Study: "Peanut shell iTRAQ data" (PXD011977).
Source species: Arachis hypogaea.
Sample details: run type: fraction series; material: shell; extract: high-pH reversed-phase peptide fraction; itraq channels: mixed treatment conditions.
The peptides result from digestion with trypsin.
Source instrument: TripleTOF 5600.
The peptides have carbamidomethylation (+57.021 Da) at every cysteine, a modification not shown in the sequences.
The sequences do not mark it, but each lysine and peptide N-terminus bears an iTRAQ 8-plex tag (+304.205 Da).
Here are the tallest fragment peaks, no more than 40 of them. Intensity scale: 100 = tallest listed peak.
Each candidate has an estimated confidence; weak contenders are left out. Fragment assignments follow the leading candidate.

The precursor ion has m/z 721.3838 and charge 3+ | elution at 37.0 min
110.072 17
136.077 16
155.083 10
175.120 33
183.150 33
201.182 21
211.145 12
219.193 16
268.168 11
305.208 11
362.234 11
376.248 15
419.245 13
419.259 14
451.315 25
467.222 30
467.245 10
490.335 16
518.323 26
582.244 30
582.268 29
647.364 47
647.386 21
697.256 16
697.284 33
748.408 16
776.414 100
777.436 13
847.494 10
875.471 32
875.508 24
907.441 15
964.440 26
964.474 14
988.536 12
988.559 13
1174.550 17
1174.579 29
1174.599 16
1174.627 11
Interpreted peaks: immonium Y (136.077) | internal GP (155.083) | y1 (175.120) | internal LP-CO (183.150) | internal LP (211.145) | internal PLG (268.168) | b1 (362.234) | b2 (419.259) | y3 (467.222) | a3 (490.335) | b3 (518.323) | y4 (582.244) | b4 (647.364) | y5 (697.284) | b5 (776.414) | b6 (875.471) | y8 (964.440) | b7 (988.559) | y10 (1174.579)
Ranking:
- GGVEEVLPLGPLN[Deamidated]DYER	0.98
Chemical formula: C89[13C]7H152N23[15N]O32 | Mass error: +4.0 ppm | Bond coverage: 12 of 16 | Protein: Malate dehydrogenase (Ahy_B05g079758, A0A444ZAV9) | Protein positions: 343-359 | Order taken from the database: P8-L9, G10-L12, Y15-E16